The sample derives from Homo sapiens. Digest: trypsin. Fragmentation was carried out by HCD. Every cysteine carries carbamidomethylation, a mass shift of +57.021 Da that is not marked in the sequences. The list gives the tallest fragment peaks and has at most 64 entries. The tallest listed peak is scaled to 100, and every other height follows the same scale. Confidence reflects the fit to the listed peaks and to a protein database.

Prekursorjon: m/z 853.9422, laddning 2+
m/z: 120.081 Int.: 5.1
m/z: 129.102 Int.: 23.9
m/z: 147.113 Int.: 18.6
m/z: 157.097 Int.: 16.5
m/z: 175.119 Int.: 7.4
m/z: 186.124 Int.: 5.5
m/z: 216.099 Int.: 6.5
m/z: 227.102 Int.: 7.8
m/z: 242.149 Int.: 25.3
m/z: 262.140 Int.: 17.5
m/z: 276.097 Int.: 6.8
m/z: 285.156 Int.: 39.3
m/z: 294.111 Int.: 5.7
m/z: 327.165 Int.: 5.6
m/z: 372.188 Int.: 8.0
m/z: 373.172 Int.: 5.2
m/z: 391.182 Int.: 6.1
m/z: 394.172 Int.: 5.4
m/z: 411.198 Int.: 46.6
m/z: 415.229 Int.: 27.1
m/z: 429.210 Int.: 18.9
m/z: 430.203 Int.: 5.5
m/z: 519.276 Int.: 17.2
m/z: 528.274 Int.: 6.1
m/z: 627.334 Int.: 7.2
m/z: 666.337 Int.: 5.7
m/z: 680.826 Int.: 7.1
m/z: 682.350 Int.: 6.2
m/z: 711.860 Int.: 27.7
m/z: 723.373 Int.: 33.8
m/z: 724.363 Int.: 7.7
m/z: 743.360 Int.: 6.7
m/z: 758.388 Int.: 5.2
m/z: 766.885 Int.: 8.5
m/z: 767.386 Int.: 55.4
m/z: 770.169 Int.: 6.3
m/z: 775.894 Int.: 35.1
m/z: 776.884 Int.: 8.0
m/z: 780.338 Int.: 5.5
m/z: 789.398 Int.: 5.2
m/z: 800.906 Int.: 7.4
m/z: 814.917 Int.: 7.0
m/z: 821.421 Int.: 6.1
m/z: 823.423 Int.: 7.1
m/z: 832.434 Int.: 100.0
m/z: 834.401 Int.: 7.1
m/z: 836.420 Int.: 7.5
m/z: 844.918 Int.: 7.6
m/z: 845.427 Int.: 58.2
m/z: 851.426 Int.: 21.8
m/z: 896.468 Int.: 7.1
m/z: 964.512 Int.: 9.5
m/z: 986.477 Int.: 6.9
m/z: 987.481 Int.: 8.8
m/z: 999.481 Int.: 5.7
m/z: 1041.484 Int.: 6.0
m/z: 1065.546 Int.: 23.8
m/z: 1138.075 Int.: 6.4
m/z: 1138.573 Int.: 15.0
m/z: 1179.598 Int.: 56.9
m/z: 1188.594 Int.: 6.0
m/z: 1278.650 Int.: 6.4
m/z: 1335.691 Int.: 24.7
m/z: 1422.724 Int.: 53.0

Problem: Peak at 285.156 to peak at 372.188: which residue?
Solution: It works out to 87.032, which fits serine (S) (residue mass 87.032).

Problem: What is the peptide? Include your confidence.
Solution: [Carbamyl]-LQSGVNTLQGFKEDK [almost certain, 99%]

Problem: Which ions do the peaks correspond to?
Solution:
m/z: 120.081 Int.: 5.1 [imm F]
m/z: 129.102 Int.: 23.9 [a1]
m/z: 147.113 Int.: 18.6 [y1]
m/z: 157.097 Int.: 16.5 [b1]
m/z: 175.119 Int.: 7.4 [unassigned]
m/z: 186.124 Int.: 5.5 [unassigned]
m/z: 216.099 Int.: 6.5 [internal-QS]
m/z: 227.102 Int.: 7.8 [unassigned]
m/z: 242.149 Int.: 25.3 [internal-LQ]
m/z: 262.140 Int.: 17.5 [y2]
m/z: 276.097 Int.: 6.8 [unassigned]
m/z: 285.156 Int.: 39.3 [b2]
m/z: 294.111 Int.: 5.7 [unassigned]
m/z: 327.165 Int.: 5.6 [unassigned]
m/z: 372.188 Int.: 8.0 [b3]
m/z: 373.172 Int.: 5.2 [y3-H2O]
m/z: 391.182 Int.: 6.1 [y3]
m/z: 394.172 Int.: 5.4 [unassigned]
m/z: 411.198 Int.: 46.6 [b4-H2O]
m/z: 415.229 Int.: 27.1 [unassigned]
m/z: 429.210 Int.: 18.9 [b4]
m/z: 430.203 Int.: 5.5 [unassigned]
m/z: 519.276 Int.: 17.2 [y4]
m/z: 528.274 Int.: 6.1 [b5]
m/z: 627.334 Int.: 7.2 [unassigned]
m/z: 666.337 Int.: 5.7 [y5]
m/z: 680.826 Int.: 7.1 [unassigned]
m/z: 682.350 Int.: 6.2 [unassigned]
m/z: 711.860 Int.: 27.7 [y13(2+)]
m/z: 723.373 Int.: 33.8 [y6]
m/z: 724.363 Int.: 7.7 [unassigned]
m/z: 743.360 Int.: 6.7 [b7]
m/z: 758.388 Int.: 5.2 [unassigned]
m/z: 766.885 Int.: 8.5 [y14-H2O(2+)]
m/z: 767.386 Int.: 55.4 [y14-NH3(2+)]
m/z: 770.169 Int.: 6.3 [unassigned]
m/z: 775.894 Int.: 35.1 [y14(2+)]
m/z: 776.884 Int.: 8.0 [unassigned]
m/z: 780.338 Int.: 5.5 [unassigned]
m/z: 789.398 Int.: 5.2 [unassigned]
m/z: 800.906 Int.: 7.4 [unassigned]
m/z: 814.917 Int.: 7.0 [unassigned]
m/z: 821.421 Int.: 6.1 [unassigned]
m/z: 823.423 Int.: 7.1 [unassigned]
m/z: 832.434 Int.: 100.0 [unassigned]
m/z: 834.401 Int.: 7.1 [y7-NH3]
m/z: 836.420 Int.: 7.5 [unassigned]
m/z: 844.918 Int.: 7.6 [unassigned]
m/z: 845.427 Int.: 58.2 [parent-NH3(2+)]
m/z: 851.426 Int.: 21.8 [y7]
m/z: 896.468 Int.: 7.1 [unassigned]
m/z: 964.512 Int.: 9.5 [y8]
m/z: 986.477 Int.: 6.9 [unassigned]
m/z: 987.481 Int.: 8.8 [unassigned]
m/z: 999.481 Int.: 5.7 [unassigned]
m/z: 1041.484 Int.: 6.0 [unassigned]
m/z: 1065.546 Int.: 23.8 [y9]
m/z: 1138.075 Int.: 6.4 [unassigned]
m/z: 1138.573 Int.: 15.0 [unassigned]
m/z: 1179.598 Int.: 56.9 [y10]
m/z: 1188.594 Int.: 6.0 [b11]
m/z: 1278.650 Int.: 6.4 [y11]
m/z: 1335.691 Int.: 24.7 [y12]
m/z: 1422.724 Int.: 53.0 [y13]

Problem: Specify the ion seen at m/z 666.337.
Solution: The ion y5 gives the peak at m/z 666.337; it corresponds to the last 5 residues (FKEDK), charge 1+.

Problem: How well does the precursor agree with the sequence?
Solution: Calc. m/z 853.9390, error +3.7 ppm.